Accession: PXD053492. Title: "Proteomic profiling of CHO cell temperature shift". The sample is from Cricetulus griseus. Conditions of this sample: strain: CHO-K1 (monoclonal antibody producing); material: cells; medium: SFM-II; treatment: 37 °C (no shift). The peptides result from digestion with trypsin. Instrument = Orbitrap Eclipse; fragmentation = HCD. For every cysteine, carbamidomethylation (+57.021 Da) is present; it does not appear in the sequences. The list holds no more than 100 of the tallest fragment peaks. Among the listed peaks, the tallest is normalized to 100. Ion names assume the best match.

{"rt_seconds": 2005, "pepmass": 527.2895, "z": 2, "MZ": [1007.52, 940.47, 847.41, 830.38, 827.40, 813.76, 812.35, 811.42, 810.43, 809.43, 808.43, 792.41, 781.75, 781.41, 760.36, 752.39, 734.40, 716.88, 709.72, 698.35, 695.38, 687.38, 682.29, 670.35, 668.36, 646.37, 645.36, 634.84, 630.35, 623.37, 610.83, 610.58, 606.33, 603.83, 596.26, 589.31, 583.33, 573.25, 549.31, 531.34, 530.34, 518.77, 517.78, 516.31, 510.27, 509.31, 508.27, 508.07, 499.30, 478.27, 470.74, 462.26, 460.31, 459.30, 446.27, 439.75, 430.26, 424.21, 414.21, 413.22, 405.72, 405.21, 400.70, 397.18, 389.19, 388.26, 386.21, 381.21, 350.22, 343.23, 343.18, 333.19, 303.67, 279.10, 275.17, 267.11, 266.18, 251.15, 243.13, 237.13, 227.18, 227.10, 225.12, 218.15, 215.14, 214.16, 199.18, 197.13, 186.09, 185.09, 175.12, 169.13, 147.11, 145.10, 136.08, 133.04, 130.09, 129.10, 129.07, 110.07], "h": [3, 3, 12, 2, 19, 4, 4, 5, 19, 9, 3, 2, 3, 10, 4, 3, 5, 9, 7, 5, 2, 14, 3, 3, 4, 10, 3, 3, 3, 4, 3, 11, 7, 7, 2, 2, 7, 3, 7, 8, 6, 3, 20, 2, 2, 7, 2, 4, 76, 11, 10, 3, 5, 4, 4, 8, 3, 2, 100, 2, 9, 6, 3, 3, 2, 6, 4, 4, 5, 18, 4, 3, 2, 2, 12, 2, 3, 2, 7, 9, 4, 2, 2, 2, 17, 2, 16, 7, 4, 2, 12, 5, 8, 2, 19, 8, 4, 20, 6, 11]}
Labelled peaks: y1 +R = 175.12, y3 +AS = 333.19, y4 +L = 446.27, y5 +H = 583.33, y6 +D = 698.35, y7 +E = 827.40, y7^2 = 414.21, y8^2 +I = 470.74, b2 +II = 227.18, a2 = 199.18, precursor-NH3^2 = 518.77, Imm-H = 110.07
Peptide: IIEDHLASR
Assignment confidence: 90%
Chemical formula: C45H76N14O15
Calculated monoisotopic mass: 1052.5615 Da
Mass error: +2.8 ppm
Intensity explained: 25%
Bond coverage: 7 of 8
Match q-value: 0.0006
Neutral mass: 1052.564 Da
Residues whose order the peaks leave open: A7-S8
Apparently also in the isolation window: ELYDAGVKR, charge 2, m/z 525.78; its peaks: b2 = 243.13, y4 = 459.30, y5 = 530.34, y6 = 645.36, y7 = 808.43